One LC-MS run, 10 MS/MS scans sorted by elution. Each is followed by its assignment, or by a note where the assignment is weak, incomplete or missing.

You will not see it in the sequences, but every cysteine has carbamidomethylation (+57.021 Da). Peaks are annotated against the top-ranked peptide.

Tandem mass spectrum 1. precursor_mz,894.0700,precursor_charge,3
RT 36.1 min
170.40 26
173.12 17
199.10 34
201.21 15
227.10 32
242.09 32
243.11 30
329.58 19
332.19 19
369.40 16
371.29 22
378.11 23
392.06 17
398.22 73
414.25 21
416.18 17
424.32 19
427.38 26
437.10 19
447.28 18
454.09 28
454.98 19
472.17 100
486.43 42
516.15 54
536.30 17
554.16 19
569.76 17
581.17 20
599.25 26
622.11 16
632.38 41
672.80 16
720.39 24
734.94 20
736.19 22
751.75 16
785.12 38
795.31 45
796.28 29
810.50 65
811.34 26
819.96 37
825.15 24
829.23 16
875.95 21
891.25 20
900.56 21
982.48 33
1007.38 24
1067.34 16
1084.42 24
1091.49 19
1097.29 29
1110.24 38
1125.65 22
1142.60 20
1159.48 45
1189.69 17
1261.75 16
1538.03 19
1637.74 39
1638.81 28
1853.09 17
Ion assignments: y(4) = 472.17 | y(5) +C = 632.38 | y(6) +Y = 795.31 | y(6)++ = 398.22 | y(14)++ = 819.96 | y(16)++ +AA = 891.25 | b(2) +II = 227.10 | b(5) +EEN = 599.25 | b(8) +ITS = 900.56 | b(5)-H2O = 581.17 | a(2) = 199.10 | y(6) 13C = 796.28
Likeliest peptide: IIEENITSAAPSN(deam)DQDGEYCPEVK (0.15) / IIEENITSAAPSNDQ(deam)DGEYCPEVK (0.15)
The peaks do not settle the modification site.

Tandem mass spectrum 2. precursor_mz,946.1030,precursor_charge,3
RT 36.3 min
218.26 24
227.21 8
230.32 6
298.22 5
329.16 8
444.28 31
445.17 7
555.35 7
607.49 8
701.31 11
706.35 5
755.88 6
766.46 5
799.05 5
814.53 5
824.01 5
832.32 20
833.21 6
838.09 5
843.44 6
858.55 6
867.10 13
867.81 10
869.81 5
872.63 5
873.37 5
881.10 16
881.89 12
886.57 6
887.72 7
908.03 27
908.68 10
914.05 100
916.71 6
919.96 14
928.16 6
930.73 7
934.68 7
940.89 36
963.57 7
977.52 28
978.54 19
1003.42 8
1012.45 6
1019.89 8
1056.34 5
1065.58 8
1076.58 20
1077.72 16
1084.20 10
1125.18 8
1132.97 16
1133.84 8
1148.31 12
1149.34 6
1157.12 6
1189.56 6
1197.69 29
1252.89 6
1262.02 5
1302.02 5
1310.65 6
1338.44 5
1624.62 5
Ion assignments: y(2) +AK = 218.26 | y(4) +PE = 444.28 | y(6) +EQ = 701.31 | y(7) +L = 814.53 | y(8) +Y = 977.52 | y(9) +V = 1076.58 | y(10)++ +H = 607.49 | y(15)++ = 886.57 | b(9) = 1065.58 | b(15)++ = 881.10 | b(16)++ +V = 930.73 | b(19)++ +YLE = 1132.97 | y(5)-NH3 = 555.35 | b(13)-H3PO4++ = 706.35 | b(15)-H3PO4++ = 832.32 | b(19)-H3PO4++ = 1084.20 | b(20)-H3PO4++ = 1148.31 | y(4) 13C = 445.17 | y(8) 13C = 978.54 | y(9) 13C = 1077.72
Likeliest peptide: NDVLS(ph)RSNVCINGNHVYLEQPEAK (0.50) / NDVLSRS(ph)NVCINGNHVYLEQPEAK (0.45)
The peaks do not settle the modification site.

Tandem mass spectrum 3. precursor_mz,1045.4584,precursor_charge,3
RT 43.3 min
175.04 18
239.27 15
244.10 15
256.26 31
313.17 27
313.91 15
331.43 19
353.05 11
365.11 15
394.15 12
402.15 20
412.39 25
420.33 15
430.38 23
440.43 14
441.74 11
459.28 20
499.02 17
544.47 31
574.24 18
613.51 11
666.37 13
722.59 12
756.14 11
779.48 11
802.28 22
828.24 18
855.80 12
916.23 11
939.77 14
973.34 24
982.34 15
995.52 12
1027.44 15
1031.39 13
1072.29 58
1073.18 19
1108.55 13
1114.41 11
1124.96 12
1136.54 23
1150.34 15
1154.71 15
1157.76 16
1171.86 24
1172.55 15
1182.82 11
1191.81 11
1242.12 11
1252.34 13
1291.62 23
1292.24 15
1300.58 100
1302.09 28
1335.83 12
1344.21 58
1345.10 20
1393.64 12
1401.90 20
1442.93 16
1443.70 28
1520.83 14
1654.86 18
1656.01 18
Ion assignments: y(3) +FHR = 459.28 | y(4) +D = 574.24 | y(6) +LD = 802.28 | y(9) +QQ(deam)L = 1172.55 | y(12) +GVD = 1443.70 | y(12)++ = 722.59 | y(17)++ = 995.52 | y(19)++ +PG = 1072.29 | y(23)++ = 1252.34 | y(24)++ +P = 1300.58 | y(25)++ +S = 1344.21 | y(26)++ +V = 1393.64 | b(21)++ = 982.34 | y(8)-NH3 = 1027.44 | b(3)-H2O = 244.10 | y(1) or b(2) = 175.04
Likeliest peptide: SSSSVSPSSNAPGSCSPDGVDQQ(deam)LLDDFHR (0.40) / SSSSVSPSSNAPGSCSPDGVDQ(deam)QLLDDFHR (0.35)
The peaks do not settle the modification site.

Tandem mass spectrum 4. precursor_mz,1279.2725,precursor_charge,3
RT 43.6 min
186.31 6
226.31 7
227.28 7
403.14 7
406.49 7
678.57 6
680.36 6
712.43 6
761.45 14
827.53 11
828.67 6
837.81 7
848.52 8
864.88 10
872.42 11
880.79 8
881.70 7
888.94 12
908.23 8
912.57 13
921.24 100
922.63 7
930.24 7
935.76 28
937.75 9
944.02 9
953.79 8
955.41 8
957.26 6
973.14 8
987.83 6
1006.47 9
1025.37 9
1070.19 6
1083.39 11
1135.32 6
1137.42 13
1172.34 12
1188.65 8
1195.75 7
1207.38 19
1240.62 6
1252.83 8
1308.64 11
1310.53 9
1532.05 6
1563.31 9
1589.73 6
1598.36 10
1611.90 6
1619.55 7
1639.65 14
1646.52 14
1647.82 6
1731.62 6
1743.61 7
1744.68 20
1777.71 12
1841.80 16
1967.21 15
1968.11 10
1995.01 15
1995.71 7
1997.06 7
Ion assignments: y(7) = 848.52 | y(10) +QAC = 1207.38 | y(11) +T = 1308.64 | y(14) +PLQ = 1646.52 | y(15) +P = 1743.61 | y(15)++ = 872.42 | y(16)++ +P = 921.24 | y(31)++ = 1639.65 | b(8) = 827.53 | b(20) = 1995.01 | b(31)-H2O++ = 1598.36 | b(8) 13C = 828.67
Likeliest peptide: AFPQLGGRPGPEGEGSLESQPPPLQTQACPESSCLR with an M+1 precursor (0.50)

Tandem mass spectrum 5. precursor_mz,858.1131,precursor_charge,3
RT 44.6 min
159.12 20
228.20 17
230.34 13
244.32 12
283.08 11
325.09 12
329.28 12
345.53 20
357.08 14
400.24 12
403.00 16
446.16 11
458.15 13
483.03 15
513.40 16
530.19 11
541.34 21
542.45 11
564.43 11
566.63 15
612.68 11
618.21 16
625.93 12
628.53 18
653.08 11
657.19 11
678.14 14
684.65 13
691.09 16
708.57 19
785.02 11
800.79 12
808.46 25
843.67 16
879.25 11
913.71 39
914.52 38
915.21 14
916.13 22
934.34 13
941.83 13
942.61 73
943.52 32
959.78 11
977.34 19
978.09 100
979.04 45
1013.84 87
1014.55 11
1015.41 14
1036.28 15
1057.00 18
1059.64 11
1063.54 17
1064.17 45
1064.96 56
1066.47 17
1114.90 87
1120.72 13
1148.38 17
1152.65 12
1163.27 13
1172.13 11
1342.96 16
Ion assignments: y(6) = 612.68 | y(9) +YPS = 959.78 | y(10) +P = 1057.00 | y(17)++ = 942.61 | y(18)++ +A = 978.09 | y(19)++ +A = 1013.84 | y(20)++ +T = 1064.17 | y(21)++ +T = 1114.90 | b(2) +TG = 159.12 | b(3) +A = 230.34 | b(10) = 843.67 | b(8)++ or b(4) = 345.53
Likeliest peptide: TGADTTAAGPLFQQ(deam)RPYPSPGAVLR (0.40) / TGADTTAAGPLFQ(deam)QRPYPSPGAVLR (0.40)
The peaks do not settle the modification site.

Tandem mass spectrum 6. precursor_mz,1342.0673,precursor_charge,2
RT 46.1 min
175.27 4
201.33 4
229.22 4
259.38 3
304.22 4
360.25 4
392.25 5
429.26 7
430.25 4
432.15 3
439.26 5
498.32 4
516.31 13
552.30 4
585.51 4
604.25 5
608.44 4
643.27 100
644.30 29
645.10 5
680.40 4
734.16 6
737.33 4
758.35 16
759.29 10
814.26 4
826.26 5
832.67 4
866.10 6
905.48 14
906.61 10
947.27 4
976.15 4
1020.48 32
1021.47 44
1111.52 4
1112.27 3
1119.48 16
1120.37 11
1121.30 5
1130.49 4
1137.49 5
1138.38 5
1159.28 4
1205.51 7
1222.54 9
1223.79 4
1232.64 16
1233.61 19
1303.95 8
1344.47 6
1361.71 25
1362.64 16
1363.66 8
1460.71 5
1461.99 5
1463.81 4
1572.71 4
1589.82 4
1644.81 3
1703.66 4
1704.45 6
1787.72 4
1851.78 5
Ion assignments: y(1) +R = 175.27 | y(2) +E = 304.22 | y(3) +Q = 432.15 | y(5) +PN = 643.27 | y(6) +D = 758.35 | y(7) +F = 905.48 | y(8) +D = 1020.48 | y(9) +V = 1119.48 | y(10) +L = 1232.64 | y(11) +E = 1361.71 | y(12) +V = 1460.71 | y(13) +Q(deam) = 1589.82 | y(15) +M(ox)D = 1851.78 | b(2) +EV = 229.22 | y(13)-NH3 = 1572.71 | b(7)-H2O = 814.26 | b(10)-H2O = 1205.51 | y(5) 13C = 644.30 | y(6) 13C = 759.29 | y(7) 13C = 906.61 | y(9) 13C = 1120.37 | y(11) 13C = 1362.64
Likeliest peptide: EVEETDEM(ox)DQ(deam)VELVDFDPNQER (0.50) / EVEETDEM(ox)DQVELVDFDPNQER with an M+1 precursor (0.40)
The 1 Da shift has two readings: isotope or deamidation.

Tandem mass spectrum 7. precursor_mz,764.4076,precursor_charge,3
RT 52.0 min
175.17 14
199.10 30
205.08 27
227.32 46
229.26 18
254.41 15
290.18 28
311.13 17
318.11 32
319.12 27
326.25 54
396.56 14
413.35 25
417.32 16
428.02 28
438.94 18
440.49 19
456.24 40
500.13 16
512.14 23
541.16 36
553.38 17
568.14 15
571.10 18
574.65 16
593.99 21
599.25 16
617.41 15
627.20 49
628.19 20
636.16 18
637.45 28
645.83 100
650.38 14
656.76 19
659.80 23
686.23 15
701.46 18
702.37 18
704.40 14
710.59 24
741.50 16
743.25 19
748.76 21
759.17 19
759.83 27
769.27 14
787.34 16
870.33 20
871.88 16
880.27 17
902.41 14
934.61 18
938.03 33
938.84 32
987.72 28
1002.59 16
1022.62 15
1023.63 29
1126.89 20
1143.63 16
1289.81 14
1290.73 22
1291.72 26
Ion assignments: y(1) +R = 175.17 | y(5) = 627.20 | y(9) = 1022.62 | y(12) +PLG = 1289.81 | y(12)++ = 645.83 | y(17)++ = 938.03 | y(18)++ +V = 987.72 | b(2) +M(ox)G = 205.08 | b(3) +L = 318.11 | b(4) +V = 417.32 | b(9) = 1002.59 | b(15)++ = 769.27 | b(10)-H2O++ = 541.16 | a(3) = 290.18 | y(4)-H2O or y(9)++ = 512.14 | y(14)++ or b(15)-H2O++ = 759.83 | y(5) 13C = 628.19
Likeliest peptide: M(ox)GLVDQ(deam)LVEPLGPGLKPPEER (0.50) / M(ox)GLVDQLVEPLGPGLKPPEER with an M+1 precursor (0.05)

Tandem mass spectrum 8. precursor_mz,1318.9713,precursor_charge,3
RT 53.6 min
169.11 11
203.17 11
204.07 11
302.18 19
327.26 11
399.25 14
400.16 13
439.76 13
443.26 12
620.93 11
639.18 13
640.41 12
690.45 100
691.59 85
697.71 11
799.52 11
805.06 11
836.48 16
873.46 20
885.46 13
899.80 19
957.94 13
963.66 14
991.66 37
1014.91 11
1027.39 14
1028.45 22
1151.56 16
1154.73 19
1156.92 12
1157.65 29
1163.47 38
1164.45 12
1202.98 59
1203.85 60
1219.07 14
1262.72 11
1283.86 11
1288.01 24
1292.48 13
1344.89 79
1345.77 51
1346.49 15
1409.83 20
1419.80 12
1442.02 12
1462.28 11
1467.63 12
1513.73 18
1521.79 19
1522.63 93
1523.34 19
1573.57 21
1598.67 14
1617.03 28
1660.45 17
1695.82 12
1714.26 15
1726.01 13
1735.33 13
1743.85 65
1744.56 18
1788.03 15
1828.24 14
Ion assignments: no assignments
Likeliest peptide: no peptide assigned

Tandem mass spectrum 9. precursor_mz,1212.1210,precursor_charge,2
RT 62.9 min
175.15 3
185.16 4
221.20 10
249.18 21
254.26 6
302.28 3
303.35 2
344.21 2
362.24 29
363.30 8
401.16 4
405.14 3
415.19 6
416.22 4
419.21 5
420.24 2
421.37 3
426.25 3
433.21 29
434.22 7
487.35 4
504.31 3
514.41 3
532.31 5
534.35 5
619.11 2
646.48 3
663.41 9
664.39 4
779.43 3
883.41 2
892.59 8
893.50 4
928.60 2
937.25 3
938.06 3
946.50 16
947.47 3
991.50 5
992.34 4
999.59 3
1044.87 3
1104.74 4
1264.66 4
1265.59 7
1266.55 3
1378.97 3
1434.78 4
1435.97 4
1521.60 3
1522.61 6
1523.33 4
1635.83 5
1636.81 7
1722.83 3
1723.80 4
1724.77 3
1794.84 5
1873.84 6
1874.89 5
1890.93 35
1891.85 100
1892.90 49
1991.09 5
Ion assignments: y(1) +R = 175.15 | y(3) +FV = 421.37 | y(4) +L = 534.35 | y(5) +E = 663.41 | y(7) +ND = 892.59 | y(8) +V = 991.50 | y(9) +I = 1104.74 | y(10) +C = 1264.66 | y(12) +GL = 1434.78 | y(14) +N(deam)S = 1636.81 | y(15) +S = 1723.80 | y(16) +A = 1794.84 | y(17) +P = 1891.85 | y(17)++ = 946.50 | y(18) +V = 1991.09 | b(2) +TF = 249.18 | b(3) +I = 362.24 | b(4) +A = 433.21 | b(5) +V = 532.31 | y(17)-H2O = 1873.84 | b(3)-H2O = 344.21 | b(4)-H2O = 415.19 | b(5)-H2O = 514.41 | a(2) = 221.20 | a(5) = 504.31 | b(3) 13C = 363.30 | b(4) 13C = 434.22 | y(5) 13C = 664.39 | y(7) 13C = 893.50 | y(12) 13C = 1435.97 | y(15) 13C = 1724.77 | y(17) 13C = 1892.90
Likeliest peptide: TFIAVPASN(deam)SGLCIVNDELFVR (0.45) / TFIAVPASNSGLCIVN(deam)DELFVR (0.20)
The peaks do not settle the modification site.

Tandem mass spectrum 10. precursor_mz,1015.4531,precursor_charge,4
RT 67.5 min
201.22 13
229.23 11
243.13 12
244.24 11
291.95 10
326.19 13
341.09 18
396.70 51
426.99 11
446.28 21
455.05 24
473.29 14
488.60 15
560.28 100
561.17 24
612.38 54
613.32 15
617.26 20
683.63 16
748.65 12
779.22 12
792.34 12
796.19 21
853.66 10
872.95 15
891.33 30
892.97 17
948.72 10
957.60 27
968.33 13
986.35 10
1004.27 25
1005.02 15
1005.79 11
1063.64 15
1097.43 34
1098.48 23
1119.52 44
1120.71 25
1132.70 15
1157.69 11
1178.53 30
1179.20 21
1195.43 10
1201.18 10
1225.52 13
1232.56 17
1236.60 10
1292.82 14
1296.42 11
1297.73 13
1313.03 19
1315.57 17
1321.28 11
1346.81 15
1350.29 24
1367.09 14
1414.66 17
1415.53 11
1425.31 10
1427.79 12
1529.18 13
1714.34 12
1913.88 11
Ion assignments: y(7) = 891.33 | b(5) = 612.38 | b(22)-H2O++ = 1178.53 | a(10) = 1119.52 | b(5) 13C = 613.32
Likeliest peptide: DDFSFPFSFGQGQNSIPSSSLKGFSSSSQNTTQFTFF (0.30)

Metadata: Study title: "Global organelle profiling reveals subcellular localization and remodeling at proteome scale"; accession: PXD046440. The study's record names Homo sapiens and Human coronavirus OC43. The study maps the subcellular location of human proteins by immuno-capture of organelles and subcellular structures from HEK293 cells carrying CRISPR-introduced endogenous tags, followed by mass spectrometry. It also profiles how protein localization changes after infection with coronavirus OC43. A centrifugation-based nuclear/organelle/cytosol fractionation complements the immunoprecipitations. Enzyme: trypsin. Spectra were recorded on Orbitrap Fusion Lumos using HCD fragmentation. Low-resolution MS/MS; allow 0.5 m/z on fragment masses.